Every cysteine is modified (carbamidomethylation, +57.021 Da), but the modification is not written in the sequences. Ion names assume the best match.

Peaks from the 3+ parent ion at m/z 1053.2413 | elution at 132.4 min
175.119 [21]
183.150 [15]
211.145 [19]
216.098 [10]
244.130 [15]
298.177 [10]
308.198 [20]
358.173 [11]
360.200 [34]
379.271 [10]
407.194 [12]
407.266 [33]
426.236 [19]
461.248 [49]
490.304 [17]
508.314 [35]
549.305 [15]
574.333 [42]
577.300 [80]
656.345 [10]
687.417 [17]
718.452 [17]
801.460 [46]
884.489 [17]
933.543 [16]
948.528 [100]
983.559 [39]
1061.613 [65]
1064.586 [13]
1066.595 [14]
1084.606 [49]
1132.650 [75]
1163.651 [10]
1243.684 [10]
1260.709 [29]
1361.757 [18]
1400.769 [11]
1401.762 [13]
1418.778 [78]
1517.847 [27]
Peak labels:
175.119  y1
360.200  y3
461.248  y4
574.333  y5
687.417  y6
801.460  y7
948.528  y8
1061.613  y9
1132.650  y10
1260.709  y11
1361.757  y12
1418.778  y13
1517.847  y14
244.130  b2
577.300  b5
884.489  b8
983.559  b9
1084.606  b10
1243.684  y11-NH3
1400.769  y13-H2O
1401.762  y13-NH3
656.345  b6-H2O
1066.595  b10-H2O
1163.651  b11-H2O
549.305  a5
183.150  internal PL-CO
211.145  internal PL
216.098  internal SQ
298.177  internal VTP
308.198  internal PPL
358.173  internal GTQA
407.266  internal PPLV
426.236  internal PLSQ
508.314  internal PPLVT
What it could be:
1. KDLGYPPLVTPLSQMVGTQAIFNILTGQR (99%)
PTMs: none
Molecular formula: C143H233N37O41S
Theoretical neutral mass: 3156.7005 Da
Precursor mass error: +0.5 ppm
Intensity explained: 93%
Bond coverage: 18 of 28
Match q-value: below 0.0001
Protein match: HMGL-like protein (oadA, D5RB19)
Protein's organism: Fusobacterium nucleatum
Precursor neutral mass: 3156.702 Da
Stretches of unproven order: K1-D2, L3-Y5, P6-L8, P11-M15, G27-Q28

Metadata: Biological source: Fusobacterium nucleatum subsp. nucleatum ATCC 23726. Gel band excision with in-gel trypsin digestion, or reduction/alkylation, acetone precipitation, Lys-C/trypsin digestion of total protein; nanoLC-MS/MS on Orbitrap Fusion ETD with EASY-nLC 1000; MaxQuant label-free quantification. Enzyme: trypsin. How were the spectra acquired? On Orbitrap Fusion, using HCD.